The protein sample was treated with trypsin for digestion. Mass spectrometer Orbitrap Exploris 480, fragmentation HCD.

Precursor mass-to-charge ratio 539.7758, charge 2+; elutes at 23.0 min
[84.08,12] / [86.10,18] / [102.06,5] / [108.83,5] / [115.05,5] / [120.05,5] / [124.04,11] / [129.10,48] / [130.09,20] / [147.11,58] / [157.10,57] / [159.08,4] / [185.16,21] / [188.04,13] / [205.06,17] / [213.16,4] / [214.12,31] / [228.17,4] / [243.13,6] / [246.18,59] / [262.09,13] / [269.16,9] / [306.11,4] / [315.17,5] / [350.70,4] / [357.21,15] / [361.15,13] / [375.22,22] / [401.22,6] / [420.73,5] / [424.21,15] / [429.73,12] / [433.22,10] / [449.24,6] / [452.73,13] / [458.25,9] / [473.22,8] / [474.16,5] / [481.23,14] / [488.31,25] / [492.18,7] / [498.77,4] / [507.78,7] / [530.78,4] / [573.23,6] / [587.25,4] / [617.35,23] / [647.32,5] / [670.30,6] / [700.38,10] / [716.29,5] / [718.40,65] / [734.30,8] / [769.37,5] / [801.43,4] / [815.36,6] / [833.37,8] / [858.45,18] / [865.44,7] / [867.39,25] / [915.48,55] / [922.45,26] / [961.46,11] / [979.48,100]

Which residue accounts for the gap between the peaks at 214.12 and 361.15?
A difference of 147.03 is observed; it matches methionine (M) with oxidation, residue mass 147.04.

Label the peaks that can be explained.
y9 at 979.48 | y6 at 718.40 | y2 at 246.18 | y1 at 147.11 | b2 at 157.10 | y9-CH4SO at 915.48 | a2 at 129.10 | b3 at 214.12 | y8 at 922.45 | y4 at 488.31 | y5 at 617.35 | y3 at 375.22 | y1-NH3 at 130.09 | y8-CH4SO at 858.45 | Imm-L/I at 86.10 | internal GM[Oxidation] at 205.06 | y7-H2O^2+ at 424.21 | y3-H2O at 357.21 | y9-H2O^2+ at 481.23 | y8-H2O^2+ at 452.73 | internal GGM[Oxidation] at 262.09 | b4 at 361.15 | Imm-K-NH3 at 84.08 | y9-H2O at 961.46 | y7^2+ at 433.22 | y6-H2O at 700.38 | internal TEIE at 473.22 | b8 at 833.37 | y7 at 865.44 | internal EI at 243.13 | b8-H2O at 815.36 | b6-H2O at 573.23 | y7-CH4SO^2+ at 401.22 | b8-CH4SO at 769.37 | Imm-E at 102.06 | internal GG at 115.05 | p-H2O^2+ at 530.78 | y6-H2O^2+ at 350.70 | y2-H2O at 228.17 | y7-CH4SO at 801.43 | internal GM[Oxidation]T at 306.11

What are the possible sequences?
VGGM[Oxidation]TEIEVK
Confidence: 99%

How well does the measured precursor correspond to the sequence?
Taking 539.7761 as the calculated m/z, the error equals -0.5 ppm.